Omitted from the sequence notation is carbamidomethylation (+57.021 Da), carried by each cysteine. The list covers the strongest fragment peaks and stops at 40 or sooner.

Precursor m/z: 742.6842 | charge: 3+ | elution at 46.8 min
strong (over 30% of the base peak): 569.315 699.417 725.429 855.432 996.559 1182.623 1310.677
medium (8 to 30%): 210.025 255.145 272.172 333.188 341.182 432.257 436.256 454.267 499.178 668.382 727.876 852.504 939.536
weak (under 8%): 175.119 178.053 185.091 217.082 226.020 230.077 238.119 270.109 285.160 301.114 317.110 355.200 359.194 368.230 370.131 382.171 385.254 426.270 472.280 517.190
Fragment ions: 175.12 (y1), 185.09 (PS internal), 217.08 (SE internal), 230.08 (GGD internal), 285.16 (y5²⁺), 301.11 (b4), 317.11 (GGDS internal), 333.19 (y3), 432.26 (y4), 499.18 (b6-H2O), 517.19 (b6), 569.32 (y5), 668.38 (y6), 727.88 (y16²⁺), 852.50 (y8), 855.43 (y19²⁺), 939.54 (y9), 996.56 (y10), 1182.62 (y12), 1310.68 (y14)
Ranking:
* AGGDSEPSAGSGAGEGSIAVHVGTR | near certain
Modified residues: none | Elemental formula: C89H144N30O37 | Mass error: -0.0 ppm | Matched intensity: 72% | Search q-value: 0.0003 | From protein: protein-S-isoprenylcysteine alpha-carbonyl methylesterase (CHLRE_02g119050v5, A0A2K3E3N0) | Location: 373-397 | Taxon: Chlamydomonas reinhardtii | Observed mass: 2225.031 Da

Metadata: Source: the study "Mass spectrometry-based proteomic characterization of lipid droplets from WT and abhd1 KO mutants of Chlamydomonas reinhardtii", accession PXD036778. Sample species: Chlamydomonas reinhardtii. The sample: material: isolated lipid droplets; treatment: nitrogen starvation; genotype: abhd1-1 knockout. For digestion, trypsin was used. Measured on Q Exactive HF.